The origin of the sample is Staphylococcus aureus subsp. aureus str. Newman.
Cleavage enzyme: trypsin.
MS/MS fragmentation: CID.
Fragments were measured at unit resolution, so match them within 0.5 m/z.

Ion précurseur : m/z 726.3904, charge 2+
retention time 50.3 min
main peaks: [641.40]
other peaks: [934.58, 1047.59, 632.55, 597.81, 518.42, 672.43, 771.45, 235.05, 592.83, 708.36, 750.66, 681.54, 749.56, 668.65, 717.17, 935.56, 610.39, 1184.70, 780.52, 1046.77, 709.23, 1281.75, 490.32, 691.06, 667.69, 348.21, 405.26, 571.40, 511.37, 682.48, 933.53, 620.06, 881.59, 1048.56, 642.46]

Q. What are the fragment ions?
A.
| m/z | ion |
|---|---|
| 405.26 | b4 |
| 518.42 | b5 |
| 571.40 | y5 |
| 592.83 | y10^2 |
| 632.55 | y11-H2O^2 |
| 641.40 | y11^2 |
| 672.43 | y6 |
| 681.54 | b6 |
| 682.48 | b6 13C |
| 771.45 | y7 |
| 780.52 | b7 |
| 881.59 | b8 |
| 934.58 | y8 |
| 935.56 | y8 13C |
| 1047.59 | y9 |
| 1048.56 | y9 13C |

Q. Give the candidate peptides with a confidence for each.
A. GIPHLYVTNNSTK[Label:13C(6)15N(2)]
Posterior probability: 0.99

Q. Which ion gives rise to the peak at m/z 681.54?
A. That's b6 at m/z 681.54, in other words the first 6 residues (GIPHLY), charge 1+.

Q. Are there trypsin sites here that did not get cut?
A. No, none.

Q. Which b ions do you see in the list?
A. b4, b5, b6, b7 and b8.

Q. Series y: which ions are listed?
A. y5, y6, y7, y8, y9, y10 and y11.